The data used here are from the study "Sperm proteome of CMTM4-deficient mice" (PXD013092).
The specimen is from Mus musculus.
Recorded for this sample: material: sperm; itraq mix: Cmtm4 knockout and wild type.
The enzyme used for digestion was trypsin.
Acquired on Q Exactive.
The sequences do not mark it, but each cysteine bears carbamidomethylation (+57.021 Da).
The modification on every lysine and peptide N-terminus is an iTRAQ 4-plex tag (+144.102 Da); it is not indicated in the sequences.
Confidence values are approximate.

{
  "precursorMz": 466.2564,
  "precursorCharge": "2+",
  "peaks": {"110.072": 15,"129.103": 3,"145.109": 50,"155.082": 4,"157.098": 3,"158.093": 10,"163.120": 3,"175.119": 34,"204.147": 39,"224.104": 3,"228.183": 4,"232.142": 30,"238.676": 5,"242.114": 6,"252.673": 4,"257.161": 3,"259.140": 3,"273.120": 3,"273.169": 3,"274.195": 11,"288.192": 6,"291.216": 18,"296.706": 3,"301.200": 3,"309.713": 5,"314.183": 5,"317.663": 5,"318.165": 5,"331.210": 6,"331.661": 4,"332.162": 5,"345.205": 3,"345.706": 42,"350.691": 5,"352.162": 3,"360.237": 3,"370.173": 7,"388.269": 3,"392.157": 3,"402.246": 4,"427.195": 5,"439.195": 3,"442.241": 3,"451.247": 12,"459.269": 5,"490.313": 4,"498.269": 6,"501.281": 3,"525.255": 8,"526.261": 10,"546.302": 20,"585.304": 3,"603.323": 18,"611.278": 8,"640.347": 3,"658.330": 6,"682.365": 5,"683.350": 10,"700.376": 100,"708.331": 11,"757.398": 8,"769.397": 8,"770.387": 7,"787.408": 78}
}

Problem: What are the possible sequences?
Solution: SPGSQGVR - 0.99

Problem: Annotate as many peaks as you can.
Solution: 129.103 (GV-28 internal), 145.109 (tag ion), 155.082 (PG internal), 157.098 (GV internal), 158.093 (y1-17), 175.119 (y1), 204.147 (a1), 224.104 (PGS-18 internal), 232.142 (b1), 242.114 (PGS internal), 257.161 (y2-17), 273.120 (GSQ internal), 301.200 (a2), 314.183 (y3-17), 331.210 (y3), 350.691 (y7^2), 370.173 (PGSQ internal), 427.195 (PGSQG internal), 442.241 (y4-17), 459.269 (y4), 526.261 (PGSQGV internal), 546.302 (y5), 603.323 (y6), 658.330 (b6), 682.365 (y7-18), 683.350 (y7-17), 700.376 (y7), 757.398 (b7)